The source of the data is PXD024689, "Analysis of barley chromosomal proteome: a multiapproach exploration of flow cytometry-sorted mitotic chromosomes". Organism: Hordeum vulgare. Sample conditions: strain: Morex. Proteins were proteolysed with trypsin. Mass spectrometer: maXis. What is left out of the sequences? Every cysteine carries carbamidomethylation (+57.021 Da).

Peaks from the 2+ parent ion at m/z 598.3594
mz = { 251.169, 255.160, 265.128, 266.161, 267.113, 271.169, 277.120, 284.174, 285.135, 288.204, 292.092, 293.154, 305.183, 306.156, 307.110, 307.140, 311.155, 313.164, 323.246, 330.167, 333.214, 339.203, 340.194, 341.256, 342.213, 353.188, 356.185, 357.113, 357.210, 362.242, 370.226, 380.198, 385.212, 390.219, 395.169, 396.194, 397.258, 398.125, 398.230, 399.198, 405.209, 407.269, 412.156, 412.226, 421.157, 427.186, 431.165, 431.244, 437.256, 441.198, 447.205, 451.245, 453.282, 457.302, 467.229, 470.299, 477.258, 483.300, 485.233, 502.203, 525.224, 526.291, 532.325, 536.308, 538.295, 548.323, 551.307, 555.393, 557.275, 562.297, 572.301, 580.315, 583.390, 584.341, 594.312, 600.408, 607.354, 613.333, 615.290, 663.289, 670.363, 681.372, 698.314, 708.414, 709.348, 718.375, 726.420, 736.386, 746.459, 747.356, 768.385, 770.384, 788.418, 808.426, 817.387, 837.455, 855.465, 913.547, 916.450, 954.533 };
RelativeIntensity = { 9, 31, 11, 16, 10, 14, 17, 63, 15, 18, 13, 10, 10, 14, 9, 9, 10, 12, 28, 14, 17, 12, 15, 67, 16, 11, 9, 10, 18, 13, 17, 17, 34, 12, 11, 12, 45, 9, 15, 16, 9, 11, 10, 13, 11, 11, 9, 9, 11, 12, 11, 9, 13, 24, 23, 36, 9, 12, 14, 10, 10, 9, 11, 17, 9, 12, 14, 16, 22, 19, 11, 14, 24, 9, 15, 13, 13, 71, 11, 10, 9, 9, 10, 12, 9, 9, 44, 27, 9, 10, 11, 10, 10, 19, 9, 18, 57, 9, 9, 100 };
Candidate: LKVEISELHK
Confidence: 0.99
Other candidates: none
PTMs: none
Chemical formula: C54H94N14O16
Share of listed intensity explained: 38%
Measured neutral mass: 1194.704 Da
Stretches of unproven order: L1-K2, S6-E7, H9-K10
Ions assigned:
ion	m/z
y2-H2O	266.161
y2	284.174
b3-H2O	323.246
EIS internal	330.167
b3	341.256
ELH internal	380.198
y3	397.258
SELH internal	467.229
b4	470.299
a5	555.393
b5	583.390
y5	613.333
y6-H2O	708.414
y6	726.420
y7-H2O	837.455
y7	855.465
y8	954.533